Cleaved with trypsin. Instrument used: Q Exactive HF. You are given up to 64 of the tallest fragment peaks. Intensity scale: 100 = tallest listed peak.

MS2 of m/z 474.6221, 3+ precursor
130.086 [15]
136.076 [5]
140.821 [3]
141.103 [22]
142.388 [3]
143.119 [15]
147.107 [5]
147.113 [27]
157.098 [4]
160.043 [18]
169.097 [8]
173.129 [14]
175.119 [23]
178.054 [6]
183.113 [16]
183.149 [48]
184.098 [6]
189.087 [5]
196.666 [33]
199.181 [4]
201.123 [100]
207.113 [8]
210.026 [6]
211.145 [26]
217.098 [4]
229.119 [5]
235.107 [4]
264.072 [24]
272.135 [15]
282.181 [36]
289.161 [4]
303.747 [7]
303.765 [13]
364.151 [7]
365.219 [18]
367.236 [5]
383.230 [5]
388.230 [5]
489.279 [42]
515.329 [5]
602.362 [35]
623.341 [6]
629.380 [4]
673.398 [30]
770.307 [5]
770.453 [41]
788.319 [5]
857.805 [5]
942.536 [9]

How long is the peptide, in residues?
Residues: 14.

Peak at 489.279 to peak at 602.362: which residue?
The spacing of 113.083 matches leucine or isoleucine (L/I), whose residue mass is 113.084.

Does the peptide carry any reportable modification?
None.

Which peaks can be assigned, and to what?
175.119: y1, 289.161: y2, 388.230: y3, 489.279: y4, 602.362: y5, 673.398: y6, 770.453: y7, 942.536: y9, 157.098: b2, 367.236: b4, 272.135: y2-17, 282.181: int(PIA), 383.230: int(PIAT)

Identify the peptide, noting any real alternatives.
VGIPIATPALTVNR (99%)

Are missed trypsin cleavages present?
No site was missed.